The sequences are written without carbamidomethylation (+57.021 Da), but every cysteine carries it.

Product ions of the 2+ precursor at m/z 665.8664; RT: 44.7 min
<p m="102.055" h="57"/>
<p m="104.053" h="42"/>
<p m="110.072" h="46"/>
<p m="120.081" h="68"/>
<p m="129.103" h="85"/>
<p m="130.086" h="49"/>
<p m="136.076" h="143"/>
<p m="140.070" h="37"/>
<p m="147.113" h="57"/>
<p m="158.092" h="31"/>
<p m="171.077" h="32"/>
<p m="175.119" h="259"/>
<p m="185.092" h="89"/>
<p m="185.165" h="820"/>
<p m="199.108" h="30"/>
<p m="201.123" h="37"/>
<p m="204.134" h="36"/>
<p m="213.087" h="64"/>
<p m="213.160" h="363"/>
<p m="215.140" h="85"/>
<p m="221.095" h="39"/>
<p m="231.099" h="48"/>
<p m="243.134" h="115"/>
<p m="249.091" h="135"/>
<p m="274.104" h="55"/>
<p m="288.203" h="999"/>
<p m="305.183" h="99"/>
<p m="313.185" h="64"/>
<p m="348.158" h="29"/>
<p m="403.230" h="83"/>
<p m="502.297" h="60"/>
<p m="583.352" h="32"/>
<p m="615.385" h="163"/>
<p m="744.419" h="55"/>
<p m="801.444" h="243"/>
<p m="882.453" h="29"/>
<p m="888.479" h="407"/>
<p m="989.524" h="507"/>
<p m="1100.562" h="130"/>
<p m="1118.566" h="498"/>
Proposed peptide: VLETSGELVDIR (confidence 0.99)
Calculated mass: 1329.7140 Da
Precursor mass error: +3.2 ppm
Explained intensity: 81%
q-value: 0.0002
Precursor neutral mass: 1329.718 Da
Order not shown by the fragments: V1-L2
Assigned peaks: 175.12 y1 | 288.20 y2 | 403.23 y3 | 502.30 y4 | 615.39 y5 | 744.42 y6 | 801.44 y7 | 888.48 y8 | 989.52 y9 | 1118.57 y10 | 213.16 b2 | 158.09 y1-NH3 | 1100.56 y10-H2O | 185.17 a2 | 213.09 ET-H2O internal | 215.14 LE-CO internal | 231.10 ET internal | 243.13 LE internal | 274.10 SGE internal | 102.06 imm. E

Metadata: Sample conditions: organism: Treponema pedis; material: cell pellet. The peptides result from digestion with trypsin. The data come from Q Exactive.